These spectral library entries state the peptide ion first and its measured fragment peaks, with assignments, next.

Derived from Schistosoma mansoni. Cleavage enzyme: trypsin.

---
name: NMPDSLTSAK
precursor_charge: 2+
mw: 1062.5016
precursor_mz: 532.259
productMz: [74.060,84.045,84.081,86.097,87.056,88.040,102.055,104.053,110.072,119.082,125.071,129.102,130.086,136.076,145.097,147.113,153.066,155.093,159.059,170.092,173.075,173.092,173.129,175.120,185.092,195.077,201.069,201.123,212.103,213.087,218.096,218.150,230.113,246.091,252.109,266.125,272.172,300.119,305.182,385.209,406.229,409.716,418.265,493.219,496.239,514.254,519.313,553.284,583.273,606.300,606.346,634.342,636.298,654.306,667.327,703.363,721.372,734.362,800.415,812.533,818.425,821.462,834.458,1002.273]
RelativeIntensity: [0.12,0.10,0.11,0.38,0.06,0.05,0.08,0.13,0.24,0.09,0.06,0.18,0.05,0.13,0.04,0.07,0.17,0.04,0.06,0.77,0.02,0.02,0.04,0.06,0.03,0.05,0.07,0.08,0.02,0.07,0.41,0.05,0.11,0.05,0.03,0.02,0.03,0.08,0.16,0.05,0.14,0.05,0.02,0.02,0.03,0.02,0.03,0.03,0.05,0.04,0.23,0.02,0.03,0.03,0.07,0.02,0.32,0.06,0.05,0.06,1.00,0.11,0.14,0.02]
label: ["T immonium",null,"K-17 immonium","L/I immonium","a1","D immonium",null,"M immonium",null,null,null,"y1-18","y1-17",null,null,"y1",null,null,null,null,null,null,null,null,"int. PD-28",null,null,"y2-17",null,"int. PD","a2","y2",null,"b2",null,null,null,"int. PDS","y3",null,"y4","y8^2+",null,null,null,"int. PDSLT","y5",null,null,null,"y6",null,null,null,null,"y7-18","y7",null,"y8-18",null,"y8",null,null,null]
Probability: 99%

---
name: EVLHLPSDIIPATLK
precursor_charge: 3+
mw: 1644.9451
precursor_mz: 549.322
productMz: [120.081,129.102,130.086,136.076,141.102,147.113,169.097,173.092,173.128,175.119,183.113,187.144,199.180,201.123,215.138,223.155,225.043,226.118,229.118,234.122,239.094,251.149,252.133,260.196,268.165,270.144,282.109,299.061,300.118,333.101,337.223,339.201,343.235,350.219,355.233,361.244,364.234,365.216,383.228,401.238,413.201,414.271,432.280,433.252,451.266,461.250,479.260,511.324,529.334,546.340,564.352,574.335,592.344,642.418,663.348,740.413,758.416,855.435,873.444,891.455,958.542,976.554,986.531,1004.543]
RelativeIntensity: [0.04,0.09,0.05,0.02,0.05,0.10,0.17,0.02,0.02,0.02,0.05,0.05,0.03,0.10,0.03,0.07,0.02,0.04,0.03,0.02,0.05,0.15,0.14,0.10,0.02,0.33,0.02,0.02,0.05,0.02,0.06,0.02,0.02,0.02,0.09,0.16,0.07,0.10,0.10,0.03,0.06,0.03,0.08,0.14,0.08,0.45,0.32,0.10,1.00,0.10,0.11,0.38,0.40,0.12,0.05,0.03,0.03,0.02,0.27,0.28,0.02,0.02,0.05,0.08]
label: [null,"y1-18","y1-17",null,"int. PA-28","y1","int. PA","int. AT",null,null,null,"int. TL-28",null,"a2","int. TL","int. LH-28",null,null,"b2",null,null,"int. LH","int. PAT-18","y2",null,"int. PAT","int. PSD-18",null,"int. PSD",null,null,null,"y3-18","int. VLH",null,"y3","int. LHL",null,"int. IPAT",null,"int. LPSD","y4-18","y4",null,"a4","b4-18","b4","y5-18","y5",null,"a5","b5-18","b5","y6",null,null,"b7-18",null,"b8-18","b8",null,null,"b9-18","b9"]
Probability: 99%

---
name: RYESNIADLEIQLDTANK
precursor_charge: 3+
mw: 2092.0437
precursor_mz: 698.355
productMz: [147.113,149.023,173.128,175.119,187.144,197.129,199.181,201.123,215.139,227.175,229.118,235.107,242.150,243.097,243.132,261.156,288.202,300.119,303.178,317.176,371.155,419.244,432.220,433.238,518.224,547.243,548.263,648.293,650.287,661.353,694.298,700.335,735.375,744.358,761.379,763.378,770.389,772.388,773.411,789.415,801.387,834.406,841.364,860.447,865.417,872.487,885.416,902.494,949.439,956.391,985.575,1007.515,1032.508,1043.426,1062.518,1119.519,1135.578,1136.592,1153.478,1154.461,1163.572,1169.700,1171.484,1191.560]
RelativeIntensity: [0.11,0.11,0.09,0.39,0.08,0.12,0.19,0.16,0.13,0.08,0.10,0.23,0.11,0.29,0.10,0.11,0.21,1.00,0.16,0.13,0.68,0.11,0.21,0.17,0.18,0.08,0.19,0.43,0.58,0.23,0.10,0.08,0.21,0.10,0.80,0.28,0.15,0.08,0.08,0.15,0.09,0.16,0.25,0.50,0.13,0.13,0.09,0.15,0.95,0.08,0.13,0.50,0.08,0.39,0.11,0.16,0.08,0.10,0.16,0.16,0.14,0.17,0.26,0.38]
label: ["y1",null,null,null,null,null,null,null,null,null,null,null,null,null,null,"y2",null,null,null,null,null,null,null,"y4",null,null,"y5",null,"b5","y6",null,null,"a6",null,null,"b6",null,"y7-17","b13^2+","y7",null,"b7",null,null,null,null,null,"y8","b8",null,null,null,null,null,"b9",null,null,null,null,null,"a10",null,null,"b10"]
Probability: 99%

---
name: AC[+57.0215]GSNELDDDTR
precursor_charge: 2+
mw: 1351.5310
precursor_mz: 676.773
productMz: [94.500,99.785,105.200,112.646,115.087,116.016,125.682,128.165,141.066,141.146,147.113,147.131,155.017,158.092,168.312,175.119,194.714,198.088,204.080,208.309,215.048,218.060,232.075,255.145,272.172,276.167,289.097,305.093,366.178,388.148,391.194,402.020,402.058,402.155,506.222,538.101,587.100,621.249,633.656,687.753,734.331,845.362,863.374,960.390,977.418,1064.448,1067.314,1103.458,1121.472,1155.855,1374.752,1384.881]
RelativeIntensity: [0.02,0.03,0.03,0.04,0.20,0.03,0.03,0.03,0.06,0.02,0.03,0.04,0.02,0.03,0.03,0.20,0.03,0.19,0.16,0.03,0.23,0.04,0.32,0.23,0.82,0.91,0.05,0.05,0.04,0.05,0.18,0.05,0.05,0.04,0.19,0.04,0.05,0.50,0.05,0.05,0.55,0.07,0.27,0.07,0.26,0.31,0.07,0.10,1.00,0.06,0.08,0.09]
label: [null,null,null,null,null,null,null,null,null,null,null,null,null,"y1-17",null,"y1",null,null,"a2",null,null,"int. C[+57.0215]G","b2",null,null,"y2","b3","int. C[+57.0215]GS",null,"int. GSNE","y3",null,null,null,"y4",null,null,"y5",null,null,"y6","y7-18","y7","y8-17","y8","y9",null,"y10-18","y10",null,null,null]
Probability: 99%